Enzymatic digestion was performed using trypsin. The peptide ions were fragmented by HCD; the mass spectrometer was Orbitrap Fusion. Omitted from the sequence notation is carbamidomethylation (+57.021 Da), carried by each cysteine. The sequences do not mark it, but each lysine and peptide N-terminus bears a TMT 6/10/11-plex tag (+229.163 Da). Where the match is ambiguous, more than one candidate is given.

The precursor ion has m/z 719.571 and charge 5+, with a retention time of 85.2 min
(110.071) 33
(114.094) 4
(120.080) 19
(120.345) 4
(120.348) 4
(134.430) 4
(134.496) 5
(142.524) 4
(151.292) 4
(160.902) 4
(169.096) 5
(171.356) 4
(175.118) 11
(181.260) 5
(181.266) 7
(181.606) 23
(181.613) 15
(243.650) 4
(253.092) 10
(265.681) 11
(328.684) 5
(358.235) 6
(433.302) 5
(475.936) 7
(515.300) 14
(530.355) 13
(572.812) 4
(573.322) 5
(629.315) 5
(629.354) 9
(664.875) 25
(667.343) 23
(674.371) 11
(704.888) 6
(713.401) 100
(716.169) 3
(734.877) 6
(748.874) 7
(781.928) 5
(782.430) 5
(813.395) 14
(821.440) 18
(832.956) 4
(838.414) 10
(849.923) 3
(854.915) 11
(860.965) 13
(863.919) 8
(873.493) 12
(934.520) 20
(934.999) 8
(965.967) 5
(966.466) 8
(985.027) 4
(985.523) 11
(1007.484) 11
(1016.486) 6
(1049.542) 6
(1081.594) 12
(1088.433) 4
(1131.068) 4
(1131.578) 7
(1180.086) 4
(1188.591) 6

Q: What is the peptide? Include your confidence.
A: QQSTFLFHDYETFGTHPALDRPAQFAAIR (0.99)

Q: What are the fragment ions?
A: 175.118 [y(1)] | 873.493 [y(8)] | 515.300 [y(9)++] | 572.812 [y(10)++] | 629.354 [y(11)++] | 664.875 [y(12)++] | 713.401 [y(13)++] | 475.936 [y(13)+++] | 781.928 [y(14)++] | 860.965 [y(16)++] | 985.027 [y(18)++] | 1049.542 [y(19)++] | 1131.068 [y(20)++] | 1188.591 [y(21)++] | 838.414 [y(22)+++] | 358.235 [b(1)] | 573.322 [b(3)] | 674.371 [b(4)] | 821.440 [b(5)] | 934.520 [b(6)] | 1081.594 [b(7)] | 667.343 [b(9)++] | 748.874 [b(10)++] | 813.395 [b(11)++] | 863.919 [b(12)++] | 965.967 [b(14)++] | 1016.486 [b(15)++] | 704.888 [y(13)-NH3++] | 1180.086 [y(21)-NH3++] | 854.915 [b(12)-H2O++] | 1007.484 [b(15)-H2O++] | 716.169 [precursor-NH3^5] | 169.096 [internal PA] | 253.092 [internal HD] | 110.071 [imm H] | 120.080 [imm F] | 782.430 [y(14)++ 13C] | 966.466 [b(14)++ 13C] | 1131.578 [y(20)++ 13C]

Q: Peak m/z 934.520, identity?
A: You are looking at b(6) at m/z 934.520, which corresponds to the first 6 residues (QQSTFL), charge 1+.